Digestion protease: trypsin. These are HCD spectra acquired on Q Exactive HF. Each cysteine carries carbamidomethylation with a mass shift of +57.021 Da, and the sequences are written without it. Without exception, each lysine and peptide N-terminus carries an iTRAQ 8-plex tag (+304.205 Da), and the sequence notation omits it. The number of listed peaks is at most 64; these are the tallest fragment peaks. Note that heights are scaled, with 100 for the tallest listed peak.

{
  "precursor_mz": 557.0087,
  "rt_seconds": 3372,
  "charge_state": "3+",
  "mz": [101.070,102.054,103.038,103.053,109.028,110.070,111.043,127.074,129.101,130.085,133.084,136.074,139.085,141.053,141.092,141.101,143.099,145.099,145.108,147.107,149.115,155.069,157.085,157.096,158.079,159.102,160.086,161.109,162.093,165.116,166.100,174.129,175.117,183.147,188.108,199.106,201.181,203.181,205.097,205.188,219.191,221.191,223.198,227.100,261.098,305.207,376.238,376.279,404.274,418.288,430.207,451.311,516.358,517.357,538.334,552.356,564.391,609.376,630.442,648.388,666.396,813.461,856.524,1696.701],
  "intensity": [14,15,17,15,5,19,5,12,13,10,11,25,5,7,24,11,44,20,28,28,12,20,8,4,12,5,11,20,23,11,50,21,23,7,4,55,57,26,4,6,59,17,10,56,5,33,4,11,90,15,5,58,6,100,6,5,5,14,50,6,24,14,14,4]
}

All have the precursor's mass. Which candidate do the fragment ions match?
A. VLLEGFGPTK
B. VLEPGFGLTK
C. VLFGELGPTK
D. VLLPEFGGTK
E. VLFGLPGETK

D = VLLPEFGGTK. In terms of matched b and y ions, the counts are 5 for A, 4 for B, 4 for C, 8 for D and 4 for E.

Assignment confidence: 99%
Peak labels:
102.054  Imm-E
305.207  cleaved tag
376.279  a1
404.274  b1
451.311  y1
517.357  b2
552.356  y2
609.376  y3
630.442  b3
648.388  y4-H2O
666.396  y4
813.461  y5
856.524  b5